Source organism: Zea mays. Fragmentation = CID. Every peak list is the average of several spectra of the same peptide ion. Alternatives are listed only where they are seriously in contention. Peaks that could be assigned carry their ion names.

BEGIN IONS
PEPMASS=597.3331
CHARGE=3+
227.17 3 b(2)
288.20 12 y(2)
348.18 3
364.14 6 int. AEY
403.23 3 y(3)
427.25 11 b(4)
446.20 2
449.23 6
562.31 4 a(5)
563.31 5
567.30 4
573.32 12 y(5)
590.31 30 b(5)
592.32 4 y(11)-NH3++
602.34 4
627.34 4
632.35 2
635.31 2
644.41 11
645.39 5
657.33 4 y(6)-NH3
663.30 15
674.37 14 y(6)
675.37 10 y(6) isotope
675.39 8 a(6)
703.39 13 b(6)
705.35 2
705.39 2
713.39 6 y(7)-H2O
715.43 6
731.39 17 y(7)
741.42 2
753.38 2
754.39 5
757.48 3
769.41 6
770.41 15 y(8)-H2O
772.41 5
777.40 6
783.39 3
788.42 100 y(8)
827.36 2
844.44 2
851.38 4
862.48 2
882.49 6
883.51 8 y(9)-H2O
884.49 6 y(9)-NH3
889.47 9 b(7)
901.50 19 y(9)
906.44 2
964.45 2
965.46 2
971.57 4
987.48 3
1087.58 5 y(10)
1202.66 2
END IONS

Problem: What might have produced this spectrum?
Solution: IIAEYIWIGGTGIDLR
Conf.: 99%

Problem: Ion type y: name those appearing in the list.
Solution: y2, y3, y5, y6, y7, y8, y9 and y10.